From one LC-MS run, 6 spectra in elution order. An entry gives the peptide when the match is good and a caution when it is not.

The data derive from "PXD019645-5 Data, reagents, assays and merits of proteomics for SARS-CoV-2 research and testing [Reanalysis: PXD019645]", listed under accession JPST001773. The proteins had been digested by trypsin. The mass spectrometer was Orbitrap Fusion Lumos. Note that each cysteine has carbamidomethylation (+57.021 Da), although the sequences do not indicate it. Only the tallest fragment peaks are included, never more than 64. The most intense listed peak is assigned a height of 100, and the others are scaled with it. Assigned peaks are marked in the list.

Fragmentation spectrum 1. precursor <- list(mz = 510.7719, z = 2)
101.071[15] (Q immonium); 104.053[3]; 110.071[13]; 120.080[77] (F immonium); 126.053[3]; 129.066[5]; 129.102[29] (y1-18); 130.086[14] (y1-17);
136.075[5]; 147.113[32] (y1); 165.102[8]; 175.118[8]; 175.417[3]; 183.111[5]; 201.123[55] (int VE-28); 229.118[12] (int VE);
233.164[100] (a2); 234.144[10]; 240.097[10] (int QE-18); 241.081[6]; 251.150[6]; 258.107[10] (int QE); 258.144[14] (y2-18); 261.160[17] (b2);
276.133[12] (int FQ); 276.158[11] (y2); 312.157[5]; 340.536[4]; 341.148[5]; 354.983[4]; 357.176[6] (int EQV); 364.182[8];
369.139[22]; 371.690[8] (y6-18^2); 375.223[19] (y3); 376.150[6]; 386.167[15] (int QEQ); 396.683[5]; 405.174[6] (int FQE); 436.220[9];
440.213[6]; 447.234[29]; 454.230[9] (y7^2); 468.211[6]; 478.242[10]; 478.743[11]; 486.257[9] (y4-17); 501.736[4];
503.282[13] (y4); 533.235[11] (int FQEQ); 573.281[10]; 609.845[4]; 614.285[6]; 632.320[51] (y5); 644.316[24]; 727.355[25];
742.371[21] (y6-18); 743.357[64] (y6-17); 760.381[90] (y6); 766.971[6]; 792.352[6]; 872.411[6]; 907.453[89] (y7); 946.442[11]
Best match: IFQEQVEK
How sure: confident
Mass error: +0.5 ppm
Stretches of unproven order: none

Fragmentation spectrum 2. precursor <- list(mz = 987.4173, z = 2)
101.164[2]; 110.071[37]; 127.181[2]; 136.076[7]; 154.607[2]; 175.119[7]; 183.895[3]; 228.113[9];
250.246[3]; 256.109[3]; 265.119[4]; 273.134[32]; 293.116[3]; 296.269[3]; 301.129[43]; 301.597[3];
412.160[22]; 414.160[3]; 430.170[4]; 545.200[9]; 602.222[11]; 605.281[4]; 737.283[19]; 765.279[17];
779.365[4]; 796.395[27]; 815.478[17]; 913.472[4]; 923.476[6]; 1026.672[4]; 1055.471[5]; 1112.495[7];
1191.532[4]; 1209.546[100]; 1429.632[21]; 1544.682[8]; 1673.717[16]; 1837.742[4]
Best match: not identified

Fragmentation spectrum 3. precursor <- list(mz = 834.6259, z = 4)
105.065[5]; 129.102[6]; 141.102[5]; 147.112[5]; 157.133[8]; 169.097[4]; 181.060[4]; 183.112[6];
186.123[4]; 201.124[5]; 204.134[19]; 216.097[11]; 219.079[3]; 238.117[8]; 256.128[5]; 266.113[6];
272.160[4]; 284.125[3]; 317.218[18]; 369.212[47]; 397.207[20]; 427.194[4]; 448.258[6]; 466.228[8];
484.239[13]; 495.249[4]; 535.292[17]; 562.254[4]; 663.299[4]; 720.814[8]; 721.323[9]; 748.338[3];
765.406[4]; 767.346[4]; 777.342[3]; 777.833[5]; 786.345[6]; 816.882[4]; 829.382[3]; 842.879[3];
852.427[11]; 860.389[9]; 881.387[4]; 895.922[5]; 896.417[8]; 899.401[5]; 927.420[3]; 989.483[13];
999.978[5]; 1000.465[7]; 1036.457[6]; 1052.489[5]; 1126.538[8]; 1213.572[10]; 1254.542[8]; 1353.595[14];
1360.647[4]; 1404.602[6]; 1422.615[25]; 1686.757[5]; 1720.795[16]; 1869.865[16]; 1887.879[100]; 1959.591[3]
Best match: no reliable match

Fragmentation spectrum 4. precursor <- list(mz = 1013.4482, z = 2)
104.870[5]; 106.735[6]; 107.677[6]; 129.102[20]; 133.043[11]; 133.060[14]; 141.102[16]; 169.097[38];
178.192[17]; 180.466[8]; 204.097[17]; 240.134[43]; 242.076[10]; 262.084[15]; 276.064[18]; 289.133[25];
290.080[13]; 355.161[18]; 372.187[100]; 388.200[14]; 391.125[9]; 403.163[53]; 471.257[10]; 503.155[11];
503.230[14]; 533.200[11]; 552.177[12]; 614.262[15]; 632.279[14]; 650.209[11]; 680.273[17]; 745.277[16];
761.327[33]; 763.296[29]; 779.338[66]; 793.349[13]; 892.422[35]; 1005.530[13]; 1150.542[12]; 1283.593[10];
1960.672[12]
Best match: unknown

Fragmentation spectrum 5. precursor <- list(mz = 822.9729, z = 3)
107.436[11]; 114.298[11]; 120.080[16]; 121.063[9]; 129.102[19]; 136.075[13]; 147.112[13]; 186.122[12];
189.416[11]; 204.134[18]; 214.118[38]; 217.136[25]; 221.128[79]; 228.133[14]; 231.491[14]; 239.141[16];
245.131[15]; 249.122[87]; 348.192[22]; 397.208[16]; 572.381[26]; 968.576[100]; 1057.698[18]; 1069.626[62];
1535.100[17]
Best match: no confident match

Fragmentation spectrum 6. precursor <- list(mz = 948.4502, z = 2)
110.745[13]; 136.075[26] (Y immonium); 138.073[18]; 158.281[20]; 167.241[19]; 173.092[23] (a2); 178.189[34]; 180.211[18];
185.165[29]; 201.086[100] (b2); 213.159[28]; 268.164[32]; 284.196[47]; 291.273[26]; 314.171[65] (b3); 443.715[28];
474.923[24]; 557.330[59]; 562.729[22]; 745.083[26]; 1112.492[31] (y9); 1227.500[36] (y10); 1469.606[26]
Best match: EALIEIDYGDLCEDLK
How sure: fairly confident
Mass error: -0.6 ppm
Stretches of unproven order: E1-A2, I4-I6, Y8-K16